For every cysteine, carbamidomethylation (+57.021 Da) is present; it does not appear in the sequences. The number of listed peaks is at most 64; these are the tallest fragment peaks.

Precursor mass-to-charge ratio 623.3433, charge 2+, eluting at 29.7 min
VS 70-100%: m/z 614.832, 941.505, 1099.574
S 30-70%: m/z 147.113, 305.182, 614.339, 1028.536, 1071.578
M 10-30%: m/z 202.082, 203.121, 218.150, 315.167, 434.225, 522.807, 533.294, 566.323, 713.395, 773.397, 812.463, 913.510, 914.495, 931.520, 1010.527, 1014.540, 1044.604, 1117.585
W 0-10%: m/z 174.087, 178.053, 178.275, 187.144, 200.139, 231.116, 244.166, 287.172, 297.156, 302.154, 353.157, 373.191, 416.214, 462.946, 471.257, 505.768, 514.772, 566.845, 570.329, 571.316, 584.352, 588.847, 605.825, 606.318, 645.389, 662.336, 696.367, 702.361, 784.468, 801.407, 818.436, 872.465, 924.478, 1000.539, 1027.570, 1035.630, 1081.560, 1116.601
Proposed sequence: NSLLREVESAK (confident, 99%)
Modifications: none
Molecular formula: C52H92N16O19
Theoretical neutral mass: 1244.6725 Da
Mass error: -0.3 ppm
Matched intensity: 81%
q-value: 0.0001
Taxon: Homo sapiens
Observed mass: 1244.672 Da
Stretches of unproven order: none
Peak assignments:
147.113: y1 +K
218.150: y2 +A
305.182: y3 +S
434.225: y4 +E
533.294: y5 +V
662.336: y6 +E
818.436: y7 +R
931.520: y8 +L
1044.604: y9 +L
522.807: y9 2+
566.323: y10 2+ +S
202.082: b2 +NS
315.167: b3 +L
584.352: b5 +LR
713.395: b6 +E
812.463: b7 +V
941.505: b8 +E
471.257: b8 2+
1028.536: b9 +S
514.772: b9 2+
1099.574: b10 +A
200.139: y2-H2O
416.214: y4-H2O
801.407: y7-NH3
913.510: y8-H2O
914.495: y8-NH3
1027.570: y9-NH3
297.156: b3-H2O
696.367: b6-NH3
924.478: b8-NH3
1010.527: b9-H2O
505.768: b9-H2O 2+
1081.560: b10-H2O
174.087: a2
287.172: a3
784.468: a7
1000.539: a9
1071.578: a10
614.339: p-H2O 2+
614.832: p-NH3 2+

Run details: The study covers Homo sapiens and Mus musculus. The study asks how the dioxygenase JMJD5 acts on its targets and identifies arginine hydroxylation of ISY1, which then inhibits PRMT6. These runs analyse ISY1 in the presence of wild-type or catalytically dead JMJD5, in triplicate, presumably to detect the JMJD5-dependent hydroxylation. The sample: genotype: JMJD5 wild type. The protease here was trypsin. Setup: Orbitrap Fusion Lumos, HCD.